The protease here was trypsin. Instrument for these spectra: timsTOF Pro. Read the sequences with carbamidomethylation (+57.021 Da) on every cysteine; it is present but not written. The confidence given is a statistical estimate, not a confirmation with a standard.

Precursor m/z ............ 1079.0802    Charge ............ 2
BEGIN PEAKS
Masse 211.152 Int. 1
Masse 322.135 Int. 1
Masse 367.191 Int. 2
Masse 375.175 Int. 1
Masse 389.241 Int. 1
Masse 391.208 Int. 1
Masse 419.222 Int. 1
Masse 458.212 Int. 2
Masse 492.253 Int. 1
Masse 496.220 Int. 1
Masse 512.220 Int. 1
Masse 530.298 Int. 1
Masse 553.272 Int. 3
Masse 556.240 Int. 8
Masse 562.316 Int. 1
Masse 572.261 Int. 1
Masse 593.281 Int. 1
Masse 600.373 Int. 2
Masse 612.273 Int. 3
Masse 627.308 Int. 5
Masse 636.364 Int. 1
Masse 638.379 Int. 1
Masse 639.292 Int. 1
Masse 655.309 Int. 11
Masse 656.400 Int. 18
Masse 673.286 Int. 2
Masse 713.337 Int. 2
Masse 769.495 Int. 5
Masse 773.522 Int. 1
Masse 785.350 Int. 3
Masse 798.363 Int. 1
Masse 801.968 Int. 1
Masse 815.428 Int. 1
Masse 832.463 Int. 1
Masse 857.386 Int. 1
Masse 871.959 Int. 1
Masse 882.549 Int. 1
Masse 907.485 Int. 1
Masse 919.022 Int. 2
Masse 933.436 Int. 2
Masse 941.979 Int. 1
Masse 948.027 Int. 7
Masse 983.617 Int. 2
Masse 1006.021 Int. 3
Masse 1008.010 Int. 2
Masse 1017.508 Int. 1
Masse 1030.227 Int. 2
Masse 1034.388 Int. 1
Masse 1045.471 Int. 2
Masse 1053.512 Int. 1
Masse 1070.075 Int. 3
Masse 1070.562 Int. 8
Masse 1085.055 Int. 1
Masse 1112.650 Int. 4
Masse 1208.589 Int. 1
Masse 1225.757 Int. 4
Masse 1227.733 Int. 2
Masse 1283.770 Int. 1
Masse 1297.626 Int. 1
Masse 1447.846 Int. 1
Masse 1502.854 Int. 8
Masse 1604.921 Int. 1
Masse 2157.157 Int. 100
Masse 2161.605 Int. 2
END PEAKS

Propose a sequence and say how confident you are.
YTGYAVGYGLETIIGPIEIK
Est. probability: 98%

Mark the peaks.
322.135 (b3), 389.241 (y3), 556.240 (b5), 638.379 (y6-H2O), 655.309 (b6), 656.400 (y6), 769.495 (y7), 857.386 (b8-H2O), 882.549 (y8), 983.617 (y9), 1070.075 (precursor-H2O++), 1070.562 (precursor-NH3++), 1112.650 (y10), 1225.757 (y11), 1502.854 (y14), 2157.157 (precursor)